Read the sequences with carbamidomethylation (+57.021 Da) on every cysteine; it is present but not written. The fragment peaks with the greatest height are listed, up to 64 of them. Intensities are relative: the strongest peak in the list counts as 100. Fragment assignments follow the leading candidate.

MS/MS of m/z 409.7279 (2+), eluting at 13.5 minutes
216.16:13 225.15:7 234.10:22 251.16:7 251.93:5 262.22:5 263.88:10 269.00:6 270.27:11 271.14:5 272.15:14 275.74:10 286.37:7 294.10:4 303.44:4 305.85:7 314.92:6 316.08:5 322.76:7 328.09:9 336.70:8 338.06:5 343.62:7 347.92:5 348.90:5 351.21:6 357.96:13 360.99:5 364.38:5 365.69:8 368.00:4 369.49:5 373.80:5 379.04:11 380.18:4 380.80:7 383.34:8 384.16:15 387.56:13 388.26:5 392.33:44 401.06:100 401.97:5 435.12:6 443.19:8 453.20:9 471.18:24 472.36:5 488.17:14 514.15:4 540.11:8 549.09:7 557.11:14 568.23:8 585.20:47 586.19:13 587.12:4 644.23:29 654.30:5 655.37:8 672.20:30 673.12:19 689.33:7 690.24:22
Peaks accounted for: 401.06 -> p-H2O 2+, 585.20 -> b5, 672.20 -> b6, 644.23 -> y6-H2O or a6, 471.18 -> b4, 234.10 -> y2, 384.16 -> b3, 586.19 -> b5 isotope, 270.27 -> b2, 453.20 -> b4-H2O, 443.19 -> a4, 568.23 -> b5-NH3, 549.09 -> y5, 435.12 -> y4, 472.36 -> b4 isotope, 654.30 -> b6-H2O
Proposed sequence: RINSNSK 95%
Mods: none
Calculated mass: 817.4406 Da
Mass error: +0.8 ppm
Cleavages seen: 5 of 6
Protein: ATP-dependent Clp protease ATP-binding subunit ClpX (clpX, P50866)
Position in protein: 95-101
Organism: Bacillus subtilis
Measured neutral mass: 817.441 Da
Order taken from the database: R1-I2

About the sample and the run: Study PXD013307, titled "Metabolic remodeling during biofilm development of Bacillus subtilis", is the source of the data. The specimen is from Bacillus subtilis subsp. subtilis NCIB 3610 = ATCC 6051 = DSM 10. Recorded for this sample: strain: NCIB 3610; material: pellicle biofilm cells; time: 28 h. Digested with trypsin. The fragments were produced by HCD. Fragments were measured at unit resolution, so match them within 0.5 m/z.